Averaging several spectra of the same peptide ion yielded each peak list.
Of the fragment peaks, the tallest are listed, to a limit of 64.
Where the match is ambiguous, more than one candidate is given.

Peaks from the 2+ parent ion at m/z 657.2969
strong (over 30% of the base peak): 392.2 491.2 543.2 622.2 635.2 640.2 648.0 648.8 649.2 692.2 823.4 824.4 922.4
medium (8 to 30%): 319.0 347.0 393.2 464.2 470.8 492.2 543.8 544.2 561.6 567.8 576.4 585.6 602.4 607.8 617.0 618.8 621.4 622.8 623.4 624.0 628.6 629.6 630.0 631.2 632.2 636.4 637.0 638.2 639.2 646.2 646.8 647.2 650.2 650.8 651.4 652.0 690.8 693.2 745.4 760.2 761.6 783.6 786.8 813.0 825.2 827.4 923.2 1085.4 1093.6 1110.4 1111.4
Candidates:
#1 DLYVMGGNMEGK	99%
Mods: none
Elemental formula: C55H88N14O19S2
Intensity explained: 43%
Backbone bonds with an ion: 7 of 11
Stretches of unproven order: D1-L2, G7-N8, M9-E10, G11-K12
Annotated peaks: 692.2 is y7, 823.4 is y8, 622.2 is b5, 922.4 is y9, 648.0 is p-H2O^2, 543.2 is y10^2, 824.4 is y8 M+1, 491.2 is b4, 635.2 is y6, 392.2 is b3, 693.2 is y7 M+1, 464.2 is y4, 1110.4 is b10, 1111.4 is b10 M+1, 1085.4 is y10, 492.2 is b4 M+1

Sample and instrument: In terms of species, the sample is from Danio rerio. These are CID spectra. Fragments were measured at unit resolution, so match them within 0.5 m/z.